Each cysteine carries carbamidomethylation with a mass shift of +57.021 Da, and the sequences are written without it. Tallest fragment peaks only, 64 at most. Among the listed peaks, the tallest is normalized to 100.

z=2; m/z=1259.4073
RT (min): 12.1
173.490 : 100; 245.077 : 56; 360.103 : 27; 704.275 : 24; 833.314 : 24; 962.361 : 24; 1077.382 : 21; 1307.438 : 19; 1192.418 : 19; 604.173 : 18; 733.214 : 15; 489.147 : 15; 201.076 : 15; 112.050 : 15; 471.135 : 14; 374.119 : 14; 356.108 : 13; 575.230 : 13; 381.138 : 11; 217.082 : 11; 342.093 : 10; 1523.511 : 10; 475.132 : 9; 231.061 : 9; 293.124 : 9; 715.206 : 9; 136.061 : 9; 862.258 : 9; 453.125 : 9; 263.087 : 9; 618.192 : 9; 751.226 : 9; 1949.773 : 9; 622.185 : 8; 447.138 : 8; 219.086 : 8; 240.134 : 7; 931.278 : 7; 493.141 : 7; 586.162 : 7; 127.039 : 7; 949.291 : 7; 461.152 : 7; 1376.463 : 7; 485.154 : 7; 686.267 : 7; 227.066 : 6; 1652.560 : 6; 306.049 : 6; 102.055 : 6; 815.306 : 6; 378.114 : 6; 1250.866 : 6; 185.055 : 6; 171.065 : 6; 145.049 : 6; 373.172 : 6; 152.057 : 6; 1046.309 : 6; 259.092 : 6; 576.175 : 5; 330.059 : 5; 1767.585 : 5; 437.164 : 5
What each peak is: y2 (263.087), y3 (378.114), y4 (493.141), y5 (622.185), y6 (751.226), b3 (373.172), b5 (575.230), b6 (704.275), b7 (833.314), b8 (962.361), b9 (1077.382), b10 (1192.418), b11 (1307.438), b13 (1523.511), b14 (1652.560), b15 (1767.585), y2-H2O (245.077), y3-H2O (360.103), y4-H2O (475.132), y5-H2O (604.173), y6-H2O (733.214), b2-H2O (240.134), b6-H2O (686.267), b7-H2O (815.306), b12-H2O (1376.463), internal SE (217.082), internal DD (231.061), internal EE (259.092), internal DEE-H2O (356.108), internal DEE (374.119), internal EDSD (447.138), internal SDEE (461.152), internal EEDD (489.147), immonium E (102.055)
Best candidate: KEDSDEEEDDDSEEDEEDDED (confidence 0.99)
Modified residues: none
Molecular formula: C93H132N22O60
Theoretical neutral mass: 2516.7954 Da
Mass error: +1.8 ppm
Explained intensity: 57%
Bonds covered: 15 of 20
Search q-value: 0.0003
From protein: Nucleolin (NCL, P19338)
Precursor neutral mass: 2516.800 Da
Peptide ends: one end was not made by the enzyme
Order taken from the database: K1-D3, S4-D5, S12-E13, E20-D21

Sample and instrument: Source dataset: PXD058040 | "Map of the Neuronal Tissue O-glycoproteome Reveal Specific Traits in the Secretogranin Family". Origin (species): Homo sapiens. Experimental condition: strain: SH-SY5Y; material: conditioned culture medium (secretome); genotype: wild type; medium: serum-free RPMI. Protease for the digest: trypsin. Fragment spectra were generated by HCD and measured on Orbitrap Fusion.